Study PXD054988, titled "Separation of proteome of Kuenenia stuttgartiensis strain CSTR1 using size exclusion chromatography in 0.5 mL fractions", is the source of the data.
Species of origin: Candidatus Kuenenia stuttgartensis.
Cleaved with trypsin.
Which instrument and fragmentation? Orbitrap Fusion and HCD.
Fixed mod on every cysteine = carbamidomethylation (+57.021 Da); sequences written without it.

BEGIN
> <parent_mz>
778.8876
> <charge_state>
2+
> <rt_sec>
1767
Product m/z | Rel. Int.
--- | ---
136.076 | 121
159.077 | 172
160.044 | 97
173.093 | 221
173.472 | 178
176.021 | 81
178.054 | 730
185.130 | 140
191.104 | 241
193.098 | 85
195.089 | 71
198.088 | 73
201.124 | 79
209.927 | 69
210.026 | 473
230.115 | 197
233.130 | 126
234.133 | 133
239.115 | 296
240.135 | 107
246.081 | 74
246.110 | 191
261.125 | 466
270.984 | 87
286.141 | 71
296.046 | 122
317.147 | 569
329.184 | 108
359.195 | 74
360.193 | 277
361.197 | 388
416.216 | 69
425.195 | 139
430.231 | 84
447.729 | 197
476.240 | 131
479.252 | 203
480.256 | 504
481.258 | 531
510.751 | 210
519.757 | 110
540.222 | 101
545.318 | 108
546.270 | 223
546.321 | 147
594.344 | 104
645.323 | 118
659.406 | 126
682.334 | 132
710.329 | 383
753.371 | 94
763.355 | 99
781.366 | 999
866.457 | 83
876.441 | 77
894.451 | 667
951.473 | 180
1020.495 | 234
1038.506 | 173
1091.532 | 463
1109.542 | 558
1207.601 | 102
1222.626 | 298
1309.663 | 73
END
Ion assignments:
internal SA 159.077
y2-H2O 173.093
internal LA 185.130
y2 191.104
internal IS 201.124
y3-H2O 230.115
b2 239.115
internal SGT 246.110
internal DGL 286.141
y4-H2O 317.147
internal AIGS 329.184
internal SAIS 359.195
b3 425.195
y5-H2O 430.231
b8++ 447.729
b9++ 476.240
b10-H2O++ 510.751
b10++ 519.757
b4 540.222
b11-H2O++ 546.270
y8-H2O 645.323
a6 682.334
b6 710.329
a7 753.371
b7-H2O 763.355
b7 781.366
a8 866.457
b8-H2O 876.441
b8 894.451
b9 951.473
b10-H2O 1020.495
b10 1038.506
b11-H2O 1091.532
b11 1109.542
b12 1222.626
b13 1309.663
Candidate: THWDGLAIGSAISGTA
Confidence in the match: very strong
Other candidates: none
Modified residues: none | Monoisotopic mass: 1555.7631 Da | Intensity explained: 59% | Cleavages seen: 12 of 15 | Source protein: Glutamate synthase (NADPH) large chain (KsCSTR_24380, Q1Q3W5) | Termini: one end was not made by the enzyme